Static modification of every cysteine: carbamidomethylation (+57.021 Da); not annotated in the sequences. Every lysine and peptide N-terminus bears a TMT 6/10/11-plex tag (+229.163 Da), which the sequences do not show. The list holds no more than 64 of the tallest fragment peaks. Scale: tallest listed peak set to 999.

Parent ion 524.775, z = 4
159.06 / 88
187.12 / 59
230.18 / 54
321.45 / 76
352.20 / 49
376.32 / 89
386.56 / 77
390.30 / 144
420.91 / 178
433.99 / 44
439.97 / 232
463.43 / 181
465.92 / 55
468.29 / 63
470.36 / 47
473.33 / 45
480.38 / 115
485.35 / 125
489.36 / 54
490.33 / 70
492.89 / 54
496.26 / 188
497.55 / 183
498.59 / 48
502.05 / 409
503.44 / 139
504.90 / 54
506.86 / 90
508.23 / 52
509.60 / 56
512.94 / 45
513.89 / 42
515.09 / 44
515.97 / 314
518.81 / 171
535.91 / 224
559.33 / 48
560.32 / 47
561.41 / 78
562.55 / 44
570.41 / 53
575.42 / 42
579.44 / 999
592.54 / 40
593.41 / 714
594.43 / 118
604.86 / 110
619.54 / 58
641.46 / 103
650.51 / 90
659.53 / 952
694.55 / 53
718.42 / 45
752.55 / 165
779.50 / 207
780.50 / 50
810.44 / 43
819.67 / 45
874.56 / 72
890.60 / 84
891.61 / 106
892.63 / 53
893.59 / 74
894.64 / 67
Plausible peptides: {"YSIWCSTEHGNKR": 0.99}
Elemental formula: C86[13C]8H144N24[15N]2O26S
Bond coverage: 8 of 12
Observed mass: 2095.071 Da
Fragment assignments:
* 420.91 = y5^2
* 485.35 = y6^2
* 535.91 = y7^2
* 579.44 = y8^2
* 659.53 = y9^2
* 439.97 = y9^3
* 752.55 = y10^2
* 502.05 = y10^3
* 480.38 = b2
* 593.41 = b3
* 779.50 = b4
* 390.30 = b4^2
* 641.46 = b12^3
* 650.51 = y9-H2O^2
* 575.42 = b3-H2O
* 159.06 = imm(W)
* 594.43 = b3 iso1
* 780.50 = b4 iso1

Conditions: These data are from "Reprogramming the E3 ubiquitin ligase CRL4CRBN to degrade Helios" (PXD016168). The sample was obtained from Homo sapiens. Sample details: run type: fraction series; strain: Jurkat; material: cells; health: T-cell acute lymphoblastic leukemia cell line; time: 4 hours; tmt channels: vehicle (DMSO) x3, ALV1 1 µM, ALV2 1 µM; fraction: 12. The proteins underwent trypsin digestion. The fragmentation method was CID, and the measurements were made on Orbitrap Fusion Lumos. Expect fragment mass errors of up to 0.5 m/z.